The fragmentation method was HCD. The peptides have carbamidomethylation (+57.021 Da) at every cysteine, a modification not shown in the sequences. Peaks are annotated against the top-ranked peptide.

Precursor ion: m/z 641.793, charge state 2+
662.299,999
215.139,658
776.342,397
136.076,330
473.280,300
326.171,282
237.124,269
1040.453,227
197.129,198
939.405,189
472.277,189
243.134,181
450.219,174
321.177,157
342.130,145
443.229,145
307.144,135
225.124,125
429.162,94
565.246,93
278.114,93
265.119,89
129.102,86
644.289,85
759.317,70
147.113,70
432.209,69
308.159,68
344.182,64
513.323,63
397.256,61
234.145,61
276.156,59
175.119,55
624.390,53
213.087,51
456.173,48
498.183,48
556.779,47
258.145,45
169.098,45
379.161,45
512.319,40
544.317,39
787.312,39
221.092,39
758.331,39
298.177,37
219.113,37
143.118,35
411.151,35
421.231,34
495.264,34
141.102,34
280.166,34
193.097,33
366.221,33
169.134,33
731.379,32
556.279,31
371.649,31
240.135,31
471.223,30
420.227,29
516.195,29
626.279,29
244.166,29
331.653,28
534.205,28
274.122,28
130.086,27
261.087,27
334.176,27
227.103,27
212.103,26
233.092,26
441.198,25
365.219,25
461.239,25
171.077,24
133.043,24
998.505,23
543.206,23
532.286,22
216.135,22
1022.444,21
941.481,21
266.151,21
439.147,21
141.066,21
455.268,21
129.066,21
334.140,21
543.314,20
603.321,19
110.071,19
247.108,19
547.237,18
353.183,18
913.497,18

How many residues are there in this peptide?
11 amino acid residues.

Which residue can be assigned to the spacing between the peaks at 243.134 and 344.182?
Between the peaks lies a gap of 101.048, matching threonine (T), for which the residue mass is 101.048.

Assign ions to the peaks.
y1 +K = 147.113, y2 +S = 234.145, y3 +S = 321.177, y4 +E = 450.219, y5 +D = 565.246, y6 +P = 662.299, y6++ = 331.653, y7 +N = 776.342, y8 +Y = 939.405, y9 +T = 1040.453, b2 +Q(deam)L = 243.134, b3 +T = 344.182, y1-H2O = 129.102, y1-NH3 = 130.086, y2-H2O = 216.135, y4-H2O = 432.209, y5-H2O = 547.237, y5-H2O++ = 274.122, y6-H2O = 644.289, y7-H2O = 758.331, y7-NH3 = 759.317, y9-H2O = 1022.444, b2-H2O = 225.124, b3-H2O = 326.171, a2 = 215.139, int NP = 212.103, int PD = 213.087, int TY-CO = 237.124, int TY-H2O = 247.108, int TY = 265.119, int YN = 278.114, int PDE = 342.130, int TYN = 379.161, int PDES = 429.162, int NPDE = 456.173, int PDESS = 516.195, imm Y = 136.076

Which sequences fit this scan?
Q(deam)LTYNPDESSK
Estimated confidence: 0.99

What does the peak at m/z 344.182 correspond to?
m/z: 344.182 | Ion: b3 | Description: the first 3 residues (QLT), charge 1+

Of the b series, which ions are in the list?
b2 and b3.

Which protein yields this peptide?
Fibrinogen gamma chain (FGG, P02679), residues 91 to 101.